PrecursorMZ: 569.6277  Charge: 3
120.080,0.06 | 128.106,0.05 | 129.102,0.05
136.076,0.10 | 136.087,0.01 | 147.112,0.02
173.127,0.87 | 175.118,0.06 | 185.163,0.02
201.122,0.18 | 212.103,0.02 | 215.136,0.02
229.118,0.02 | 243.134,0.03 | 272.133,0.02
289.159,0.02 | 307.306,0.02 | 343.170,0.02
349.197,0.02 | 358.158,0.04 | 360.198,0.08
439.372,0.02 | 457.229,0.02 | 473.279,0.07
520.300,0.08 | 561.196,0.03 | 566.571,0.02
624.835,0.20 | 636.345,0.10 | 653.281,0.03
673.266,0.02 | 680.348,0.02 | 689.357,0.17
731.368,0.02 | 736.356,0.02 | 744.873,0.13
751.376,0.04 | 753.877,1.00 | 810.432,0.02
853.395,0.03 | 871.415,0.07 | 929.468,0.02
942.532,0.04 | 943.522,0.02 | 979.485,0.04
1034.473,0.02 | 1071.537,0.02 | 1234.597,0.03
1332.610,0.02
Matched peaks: 136.076 -> Y immonium; 173.127 -> a2; 175.118 -> y1; 201.122 -> b2; 215.136 -> IE-CO internal; 229.118 -> VE internal; 243.134 -> IE internal; 272.133 -> y2-NH3; 289.159 -> y2; 343.170 -> y3-NH3; 360.198 -> y3; 473.279 -> y4; 624.835 -> y10++; 636.345 -> y5; 680.348 -> y11-H2O++; 689.357 -> y11++; 744.873 -> y12-H2O++; 751.376 -> y6; 753.877 -> y12++; 810.432 -> y13++; 979.485 -> y8; 1071.537 -> b9; 1234.597 -> b10
Possible sequences:
1. SIEELRVEDYIANR	0.99
Modified residues: none
Molecular formula: C73H119N21O26
Precursor mass error: -1.3 ppm
Intensity explained: 81%
From protein: Nuclear pore complex protein Nup98-Nup96 (npp-10, G5EEH9)
Residues: 184-197
Protein's organism: Caenorhabditis elegans
Observed mass: 1705.861 Da
Order not fixed by the main ion series: L5-R6, V7-E8

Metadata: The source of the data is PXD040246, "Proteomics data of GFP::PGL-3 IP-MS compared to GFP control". Sample source (organism): Caenorhabditis elegans. The sample: material: embryos; treatment: heat stress (26 °C); extract: GFP-Trap immunoprecipitation. The peptides come from proteins digested with trypsin. The fragmentation method was HCD, and the measurements were made on Orbitrap Exploris 480.